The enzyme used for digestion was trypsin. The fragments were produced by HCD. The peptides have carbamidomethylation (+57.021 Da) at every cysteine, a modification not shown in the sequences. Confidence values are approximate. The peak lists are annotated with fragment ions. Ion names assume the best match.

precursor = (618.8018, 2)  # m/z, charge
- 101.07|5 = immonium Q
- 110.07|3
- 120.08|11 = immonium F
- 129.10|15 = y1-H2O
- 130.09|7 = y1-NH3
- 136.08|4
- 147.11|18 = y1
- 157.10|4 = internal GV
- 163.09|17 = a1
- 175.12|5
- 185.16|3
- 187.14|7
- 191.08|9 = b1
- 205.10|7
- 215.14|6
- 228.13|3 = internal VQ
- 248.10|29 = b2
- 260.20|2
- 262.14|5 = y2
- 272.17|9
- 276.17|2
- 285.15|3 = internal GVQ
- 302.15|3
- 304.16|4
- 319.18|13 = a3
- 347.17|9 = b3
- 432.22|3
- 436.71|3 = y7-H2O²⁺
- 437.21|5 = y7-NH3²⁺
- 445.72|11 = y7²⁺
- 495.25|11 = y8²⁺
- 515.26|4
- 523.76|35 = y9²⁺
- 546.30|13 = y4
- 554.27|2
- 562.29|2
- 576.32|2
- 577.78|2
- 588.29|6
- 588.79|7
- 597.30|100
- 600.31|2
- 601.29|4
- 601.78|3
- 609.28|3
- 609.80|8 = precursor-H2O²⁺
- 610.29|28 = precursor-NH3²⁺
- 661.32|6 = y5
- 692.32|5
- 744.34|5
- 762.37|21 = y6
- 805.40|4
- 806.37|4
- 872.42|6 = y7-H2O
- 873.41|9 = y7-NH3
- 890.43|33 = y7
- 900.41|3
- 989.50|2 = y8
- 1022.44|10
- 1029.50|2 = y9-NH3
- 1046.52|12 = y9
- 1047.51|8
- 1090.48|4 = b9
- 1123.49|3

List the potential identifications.
(+43.01)-FGVQTDRQDK
Conf.: 0.99

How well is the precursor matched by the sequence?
-0.3 ppm, based on a calculated m/z of 618.8020.

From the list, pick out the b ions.
b1, b2, b3 and b9.

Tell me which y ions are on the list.
y1, y2, y4, y5, y6, y7, y8 and y9.

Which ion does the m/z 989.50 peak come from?
What appears at m/z 989.50 is y8, namely the last 8 residues (VQTDRQDK), charge 1+.